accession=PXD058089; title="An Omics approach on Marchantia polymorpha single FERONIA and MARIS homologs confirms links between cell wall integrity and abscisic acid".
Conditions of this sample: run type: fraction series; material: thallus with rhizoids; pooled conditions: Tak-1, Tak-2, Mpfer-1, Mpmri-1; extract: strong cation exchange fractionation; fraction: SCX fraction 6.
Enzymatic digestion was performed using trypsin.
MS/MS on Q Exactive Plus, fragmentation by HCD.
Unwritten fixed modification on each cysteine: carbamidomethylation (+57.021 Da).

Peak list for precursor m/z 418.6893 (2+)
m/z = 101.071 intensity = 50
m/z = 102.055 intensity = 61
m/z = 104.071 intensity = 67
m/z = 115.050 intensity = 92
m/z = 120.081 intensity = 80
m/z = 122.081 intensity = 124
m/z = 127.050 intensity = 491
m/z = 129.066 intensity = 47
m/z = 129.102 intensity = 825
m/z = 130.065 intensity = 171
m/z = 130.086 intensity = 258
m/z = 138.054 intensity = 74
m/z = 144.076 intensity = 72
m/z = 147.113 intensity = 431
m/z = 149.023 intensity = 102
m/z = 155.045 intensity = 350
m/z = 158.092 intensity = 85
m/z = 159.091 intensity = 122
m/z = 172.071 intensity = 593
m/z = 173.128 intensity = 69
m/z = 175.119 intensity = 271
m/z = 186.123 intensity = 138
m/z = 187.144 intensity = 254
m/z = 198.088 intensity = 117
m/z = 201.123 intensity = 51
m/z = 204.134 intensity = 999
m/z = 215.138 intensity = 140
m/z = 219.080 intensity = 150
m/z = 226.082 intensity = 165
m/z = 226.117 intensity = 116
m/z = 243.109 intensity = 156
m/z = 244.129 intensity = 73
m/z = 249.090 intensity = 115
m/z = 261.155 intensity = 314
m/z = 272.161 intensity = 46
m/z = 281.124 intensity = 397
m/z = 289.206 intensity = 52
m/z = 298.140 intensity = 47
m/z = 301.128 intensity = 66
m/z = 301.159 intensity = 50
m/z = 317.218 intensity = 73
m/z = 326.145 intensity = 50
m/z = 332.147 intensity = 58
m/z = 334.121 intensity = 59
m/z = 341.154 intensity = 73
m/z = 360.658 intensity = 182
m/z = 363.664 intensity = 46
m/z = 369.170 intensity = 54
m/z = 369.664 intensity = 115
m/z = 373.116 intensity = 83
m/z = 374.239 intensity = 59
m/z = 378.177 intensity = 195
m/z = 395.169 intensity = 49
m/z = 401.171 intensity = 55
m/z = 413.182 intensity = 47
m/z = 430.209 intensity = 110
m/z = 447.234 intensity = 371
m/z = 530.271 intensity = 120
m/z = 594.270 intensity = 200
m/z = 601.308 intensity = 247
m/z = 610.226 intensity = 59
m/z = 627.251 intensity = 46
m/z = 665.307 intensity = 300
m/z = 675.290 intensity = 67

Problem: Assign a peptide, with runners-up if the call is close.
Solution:
- GNAM(ox)WNK (secure, 99%)

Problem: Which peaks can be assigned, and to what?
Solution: 129.10 y1-H2O, 130.09 y1-NH3, 144.08 a2, 147.11 y1, 155.05 b2-NH3, 159.09 W immonium, 172.07 b2, 226.08 b3-NH3, 243.11 b3, 244.13 y2-NH3, 261.16 y2, 326.15 b4-CH4SO, 373.12 b4-NH3, 430.21 y3-NH3, 447.23 y3, 530.27 y4-CH4SO, 594.27 y4, 601.31 y5-CH4SO, 665.31 y5

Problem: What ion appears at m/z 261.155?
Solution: m/z 261.155 is labelled y2, which refers to the last 2 residues (NK), charge 1+.